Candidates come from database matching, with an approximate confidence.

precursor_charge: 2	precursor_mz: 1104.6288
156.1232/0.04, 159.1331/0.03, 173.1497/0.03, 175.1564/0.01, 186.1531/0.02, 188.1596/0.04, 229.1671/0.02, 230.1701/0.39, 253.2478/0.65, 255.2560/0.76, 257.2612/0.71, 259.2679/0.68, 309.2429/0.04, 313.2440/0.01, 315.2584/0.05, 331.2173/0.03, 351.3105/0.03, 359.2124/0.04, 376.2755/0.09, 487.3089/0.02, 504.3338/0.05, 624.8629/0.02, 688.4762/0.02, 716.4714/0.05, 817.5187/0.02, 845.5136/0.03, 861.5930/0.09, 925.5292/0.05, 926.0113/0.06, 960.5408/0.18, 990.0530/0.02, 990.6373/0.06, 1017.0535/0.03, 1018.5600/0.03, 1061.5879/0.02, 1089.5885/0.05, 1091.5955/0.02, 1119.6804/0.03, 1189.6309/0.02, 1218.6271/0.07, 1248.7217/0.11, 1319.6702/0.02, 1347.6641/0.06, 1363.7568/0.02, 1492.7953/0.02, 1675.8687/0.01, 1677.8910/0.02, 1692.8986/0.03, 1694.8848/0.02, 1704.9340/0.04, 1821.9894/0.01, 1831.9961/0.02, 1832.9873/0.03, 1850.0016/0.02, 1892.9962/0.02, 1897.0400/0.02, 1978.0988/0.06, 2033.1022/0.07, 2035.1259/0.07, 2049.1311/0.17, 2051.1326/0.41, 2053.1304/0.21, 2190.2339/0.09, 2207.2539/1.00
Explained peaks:
  230.17 whole tag
  960.54 b4
  1248.72 y6
  861.59 y3
  376.28 y1
  1218.63 b6
  1347.66 b7
  990.64 y4
  1089.59 b5
  716.47 b2
  504.33 y2
  925.53 y9^2
  1704.93 b8
  359.21 b1
  845.51 b3
  1832.99 b9
  1119.68 y5
  331.22 a1
  817.52 a3
  1363.76 y7
  688.48 a2
  1319.67 a7
  1492.80 y8
  624.86 y6^2
  487.31 y2-NH3
  1061.59 a5
Candidates: {"[+229.1629]-EK[+229.1629]EDEEEK[+229.1629]QK[+229.1629]": "confident"}
PTMs: a TMT 6/10/11-plex tag on the N-terminus, a TMT 6/10/11-plex tag on K2, a TMT 6/10/11-plex tag on K8 and a TMT 6/10/11-plex tag on K10; Molecular formula: C84[13C]16H166N18[15N]4O32; Monoisotopic mass: 2207.2457 Da; Backbone bonds with an ion: 9 of 9; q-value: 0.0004; Residues the ladder does not order: none

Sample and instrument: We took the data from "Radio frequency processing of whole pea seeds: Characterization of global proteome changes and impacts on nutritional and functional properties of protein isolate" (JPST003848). Sample source (organism): Lathyrus oleraceus subsp. oleraceus. Recorded for this sample: material: seed protein isolate. The protease here was trypsin. These spectra were measured on Q Exactive.